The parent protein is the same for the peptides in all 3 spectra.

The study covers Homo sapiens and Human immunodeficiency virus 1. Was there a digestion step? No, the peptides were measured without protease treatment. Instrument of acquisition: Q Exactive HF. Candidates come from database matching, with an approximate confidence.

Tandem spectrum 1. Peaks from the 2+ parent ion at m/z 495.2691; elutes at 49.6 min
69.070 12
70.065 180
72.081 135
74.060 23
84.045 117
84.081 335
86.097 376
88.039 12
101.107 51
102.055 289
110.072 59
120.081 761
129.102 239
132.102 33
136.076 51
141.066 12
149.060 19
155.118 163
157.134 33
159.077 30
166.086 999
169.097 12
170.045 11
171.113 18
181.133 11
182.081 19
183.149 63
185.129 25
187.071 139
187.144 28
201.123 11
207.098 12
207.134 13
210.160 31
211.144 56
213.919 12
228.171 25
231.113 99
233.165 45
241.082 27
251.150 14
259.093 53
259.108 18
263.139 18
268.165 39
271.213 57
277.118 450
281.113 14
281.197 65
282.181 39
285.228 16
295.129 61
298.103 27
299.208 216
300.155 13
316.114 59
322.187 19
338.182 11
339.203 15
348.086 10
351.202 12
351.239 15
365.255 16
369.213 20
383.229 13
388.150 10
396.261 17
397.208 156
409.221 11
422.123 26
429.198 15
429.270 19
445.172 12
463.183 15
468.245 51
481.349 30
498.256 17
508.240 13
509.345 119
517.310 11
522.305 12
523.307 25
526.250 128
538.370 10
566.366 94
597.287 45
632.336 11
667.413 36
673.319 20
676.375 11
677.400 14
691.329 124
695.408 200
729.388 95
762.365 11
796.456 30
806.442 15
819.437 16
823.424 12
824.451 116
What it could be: {"KVAPLGEEF": "99%"}
Ion assignments: 70.065 [immonium P] | 72.081 [immonium V] | 84.045 [immonium E-H2O] | 84.081 [immonium K-NH3] | 86.097 [immonium L/I] | 101.107 [a1] | 102.055 [immonium E] | 120.081 [immonium F] | 159.077 [int(GE-CO)] | 166.086 [y1] | 169.097 [int(AP)] | 171.113 [int(VA)] | 187.071 [int(GE)] | 210.160 [b2-H2O] | 211.144 [b2-NH3] | 228.171 [b2] | 241.082 [int(EE-H2O)] | 259.093 [int(EE)] | 268.165 [int(VAP)] | 271.213 [a3] | 277.118 [y2-H2O] | 281.197 [b3-H2O] | 282.181 [b3-NH3] | 295.129 [y2] | 298.103 [int(GEE-H2O)] | 299.208 [b3] | 300.155 [int(LGE)] | 316.114 [int(GEE)] | 339.203 [b7-H2O^2] | 396.261 [b4] | 397.208 [int(PLGE)] | 429.198 [int(LGEE)] | 463.183 [y4-H2O] | 481.349 [a5] | 509.345 [b5] | 526.250 [int(PLGEE)] | 538.370 [a6] | 566.366 [b6] | 667.413 [a7] | 673.319 [y6-H2O] | 677.400 [b7-H2O] | 691.329 [y6] | 695.408 [b7] | 762.365 [y7] | 796.456 [a8] | 806.442 [b8-H2O] | 824.451 [b8]

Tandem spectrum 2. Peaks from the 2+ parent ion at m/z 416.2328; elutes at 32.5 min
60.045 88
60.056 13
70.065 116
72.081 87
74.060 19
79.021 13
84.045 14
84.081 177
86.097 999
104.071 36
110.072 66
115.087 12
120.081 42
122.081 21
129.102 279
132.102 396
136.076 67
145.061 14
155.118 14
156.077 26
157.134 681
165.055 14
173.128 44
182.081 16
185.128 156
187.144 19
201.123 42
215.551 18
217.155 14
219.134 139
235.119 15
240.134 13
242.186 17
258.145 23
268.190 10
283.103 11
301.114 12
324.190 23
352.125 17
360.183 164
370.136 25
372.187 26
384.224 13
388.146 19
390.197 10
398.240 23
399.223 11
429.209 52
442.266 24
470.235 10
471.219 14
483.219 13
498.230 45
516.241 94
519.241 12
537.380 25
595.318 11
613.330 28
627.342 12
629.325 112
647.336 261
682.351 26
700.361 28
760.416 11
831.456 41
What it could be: {"ALKEGGGSL": "99%"}
Ion assignments: 60.045 [immonium S] | 84.045 [immonium E-H2O] | 84.081 [immonium K-NH3] | 86.097 [immonium L/I] | 132.102 [y1] | 145.061 [int(GS)] | 157.134 [a2] | 185.128 [b2] | 201.123 [y2-H2O] | 219.134 [y2] | 242.186 [int(LK)] | 258.145 [y3-H2O] | 301.114 [int(EGGG)] | 372.187 [y5-H2O] | 390.197 [y5] | 442.266 [b4] | 519.241 [y6] | 595.318 [b7-H2O] | 613.330 [b7] | 629.325 [y7-H2O] | 647.336 [y7] | 682.351 [b8-H2O] | 700.361 [b8] | 760.416 [y8] | 831.456 [parent]

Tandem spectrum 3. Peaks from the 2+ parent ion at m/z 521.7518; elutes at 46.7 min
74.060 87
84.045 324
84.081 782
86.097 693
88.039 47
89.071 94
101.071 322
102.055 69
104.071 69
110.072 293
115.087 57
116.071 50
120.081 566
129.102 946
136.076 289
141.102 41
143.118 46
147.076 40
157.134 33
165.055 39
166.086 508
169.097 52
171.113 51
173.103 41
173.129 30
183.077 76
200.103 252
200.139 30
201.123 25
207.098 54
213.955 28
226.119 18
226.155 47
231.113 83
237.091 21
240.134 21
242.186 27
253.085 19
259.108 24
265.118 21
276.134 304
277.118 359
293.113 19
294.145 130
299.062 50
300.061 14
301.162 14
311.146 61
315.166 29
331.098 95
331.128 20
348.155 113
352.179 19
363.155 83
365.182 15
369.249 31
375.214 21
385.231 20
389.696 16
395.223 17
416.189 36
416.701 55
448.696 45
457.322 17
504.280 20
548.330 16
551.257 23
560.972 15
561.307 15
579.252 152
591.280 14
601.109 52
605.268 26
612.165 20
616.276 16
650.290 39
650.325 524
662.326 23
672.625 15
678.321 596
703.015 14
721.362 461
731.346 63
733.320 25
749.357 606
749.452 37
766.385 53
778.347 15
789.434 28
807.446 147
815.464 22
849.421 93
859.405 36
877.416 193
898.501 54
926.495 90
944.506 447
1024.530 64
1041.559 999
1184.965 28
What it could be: {"SGRDYVAQF": "99%"}
Ion assignments: 84.045 [immonium Q-NH3] | 88.039 [immonium D] | 101.071 [immonium Q] | 120.081 [immonium F] | 136.076 [immonium Y] | 166.086 [y1] | 276.134 [y2-H2O] | 277.118 [y2-NH3] | 294.145 [y2] | 301.162 [b3] | 348.155 [y3-NH3] | 365.182 [y3] | 416.189 [b4] | 551.257 [a5] | 579.252 [b5] | 650.325 [a6] | 678.321 [b6] | 721.362 [a7] | 731.346 [b7-H2O] | 749.357 [b7] | 849.421 [a8] | 859.405 [b8-H2O] | 877.416 [b8]

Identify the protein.
Apolipoprotein A-I (APOA1, P15497, Bos taurus).

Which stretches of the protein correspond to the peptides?
SGRDYVAQF (48-56), KVAPLGEEF (141-149), ALKEGGGSL (203-211).

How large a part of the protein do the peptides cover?
The sequence coverage is 27 of 265 residues, equal to 10%.